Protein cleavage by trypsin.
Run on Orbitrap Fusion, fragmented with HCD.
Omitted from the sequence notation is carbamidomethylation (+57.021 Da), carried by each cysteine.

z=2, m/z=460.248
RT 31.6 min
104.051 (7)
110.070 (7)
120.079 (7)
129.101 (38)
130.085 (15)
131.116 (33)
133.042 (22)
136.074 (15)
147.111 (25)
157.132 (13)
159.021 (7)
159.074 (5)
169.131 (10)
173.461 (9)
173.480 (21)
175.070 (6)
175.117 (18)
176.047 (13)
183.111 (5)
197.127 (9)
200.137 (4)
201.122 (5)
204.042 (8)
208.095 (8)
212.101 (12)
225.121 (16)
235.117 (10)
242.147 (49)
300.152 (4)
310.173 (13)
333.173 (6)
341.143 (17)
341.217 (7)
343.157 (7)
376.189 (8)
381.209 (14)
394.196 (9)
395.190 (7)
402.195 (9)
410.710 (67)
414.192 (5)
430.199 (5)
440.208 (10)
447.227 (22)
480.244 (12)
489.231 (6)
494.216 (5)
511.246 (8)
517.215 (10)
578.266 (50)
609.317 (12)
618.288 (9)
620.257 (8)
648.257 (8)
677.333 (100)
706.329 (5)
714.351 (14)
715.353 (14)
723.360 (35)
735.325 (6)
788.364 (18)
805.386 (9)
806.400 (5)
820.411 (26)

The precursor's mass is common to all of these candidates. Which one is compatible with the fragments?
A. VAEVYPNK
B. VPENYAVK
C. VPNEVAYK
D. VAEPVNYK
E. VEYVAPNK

Answer C: VPNEVAYK.

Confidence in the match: 99%
Fragment annotation: 147.111 (y1), 310.173 (y2), 381.209 (y3), 609.317 (y5), 723.360 (y6), 820.411 (y7), 410.710 (y7 2+), 197.127 (b2), 440.208 (b4), 129.101 (y1-H2O), 130.085 (y1-NH3), 706.329 (y6-NH3), 402.195 (y7-NH3 2+), 169.131 (a2), 300.152 (EVA internal), 341.143 (PNE internal), 343.157 (NEV internal), 414.192 (NEVA internal), 511.246 (PNEVA internal), 136.074 (immonium Y)
Likely also present: LQVMANSR, charge 2, m/z 459.75; its peaks: 175.117 (y1), 242.147 (b2), 341.217 (b3), 376.189 (y3), 447.227 (y4), 578.266 (y5), 677.333 (y6), 805.386 (y7)